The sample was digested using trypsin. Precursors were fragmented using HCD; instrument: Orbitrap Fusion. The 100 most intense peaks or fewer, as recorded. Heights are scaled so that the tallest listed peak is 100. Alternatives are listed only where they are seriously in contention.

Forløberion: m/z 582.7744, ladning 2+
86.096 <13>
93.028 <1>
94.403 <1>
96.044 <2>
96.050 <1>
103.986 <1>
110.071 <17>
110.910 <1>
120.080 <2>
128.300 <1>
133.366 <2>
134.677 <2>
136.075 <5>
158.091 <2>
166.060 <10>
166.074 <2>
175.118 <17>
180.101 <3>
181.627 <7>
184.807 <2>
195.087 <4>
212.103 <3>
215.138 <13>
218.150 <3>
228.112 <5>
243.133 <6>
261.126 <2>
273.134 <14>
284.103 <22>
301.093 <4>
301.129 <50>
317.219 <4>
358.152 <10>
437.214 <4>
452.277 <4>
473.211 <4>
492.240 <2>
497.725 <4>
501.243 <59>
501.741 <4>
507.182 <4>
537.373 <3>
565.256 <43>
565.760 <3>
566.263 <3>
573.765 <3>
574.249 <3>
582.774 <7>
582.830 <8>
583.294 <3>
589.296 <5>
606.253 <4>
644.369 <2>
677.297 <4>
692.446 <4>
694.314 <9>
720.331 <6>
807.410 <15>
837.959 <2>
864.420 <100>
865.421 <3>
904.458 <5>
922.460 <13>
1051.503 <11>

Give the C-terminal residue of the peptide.
The residue is arginine (R).

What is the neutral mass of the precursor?
It is 1163.534 Da, since (m/z − 1.00728) × 2 gives that value.

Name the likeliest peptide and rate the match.
YHGLQEFDR - 99%

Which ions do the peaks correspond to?
| m/z | ion |
|---|---|
| 86.096 | imm. L/I |
| 110.071 | imm. H |
| 120.080 | imm. F |
| 136.075 | imm. Y |
| 158.091 | y1-NH3+ |
| 175.118 | y1+ |
| 195.087 | int. HG |
| 273.134 | a2+ |
| 301.129 | b2+ |
| 358.152 | b3+ |
| 437.214 | y3+ |
| 492.240 | y8-H2O++ |
| 501.243 | y8++ |
| 501.741 | y8++ isotope |
| 573.765 | prec-H2O++ |
| 582.774 | prec++ |
| 694.314 | y5+ |
| 864.420 | y7+ |
| 865.421 | y7+ isotope |

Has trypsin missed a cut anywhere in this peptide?
Missed sites: 0.

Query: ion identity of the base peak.
mz=864.420; ion=y7+; description=the last 7 residues (GLQEFDR), charge 1+

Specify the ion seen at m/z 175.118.
The ion observed at m/z 175.118 is y1+. It represents the last residue (R), charge 1+.

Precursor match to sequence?
Expected m/z 582.7753; deviation -1.5 ppm.